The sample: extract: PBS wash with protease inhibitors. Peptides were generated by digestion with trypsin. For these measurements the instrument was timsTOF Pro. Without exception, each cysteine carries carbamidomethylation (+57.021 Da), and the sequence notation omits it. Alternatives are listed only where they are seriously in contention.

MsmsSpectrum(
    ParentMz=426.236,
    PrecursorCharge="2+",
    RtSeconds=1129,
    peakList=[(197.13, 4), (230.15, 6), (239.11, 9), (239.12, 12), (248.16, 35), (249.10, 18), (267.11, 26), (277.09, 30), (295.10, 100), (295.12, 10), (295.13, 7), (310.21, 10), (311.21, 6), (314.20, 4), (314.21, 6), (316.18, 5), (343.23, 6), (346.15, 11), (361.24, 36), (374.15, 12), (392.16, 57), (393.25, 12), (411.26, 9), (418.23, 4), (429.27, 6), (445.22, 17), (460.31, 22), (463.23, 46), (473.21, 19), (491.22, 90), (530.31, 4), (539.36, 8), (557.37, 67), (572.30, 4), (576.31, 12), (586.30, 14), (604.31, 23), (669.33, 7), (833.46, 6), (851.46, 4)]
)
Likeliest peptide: (+27.99)-EHPVLTK (confidence 85%)
Mods: formylation on the N-terminus
Calculated monoisotopic mass: 850.4549 Da
Bond coverage: 4 of 6
Annotated peaks: y2-H2O = 230.15, y2 = 248.16, a2 = 267.11, b2-H2O = 277.09, b2 = 295.10, internal-PVL = 310.21, internal-VLT = 314.21, y3-H2O = 343.23, y3 = 361.24, b3-H2O = 374.15, b3 = 392.16, internal-PVLT = 411.26, y4 = 460.31, a4 = 463.23, b4-H2O = 473.21, b4 = 491.22, y5-H2O = 539.36, y5 = 557.37, a5 = 576.31, b5-H2O = 586.30, b5 = 604.31, precursor = 851.46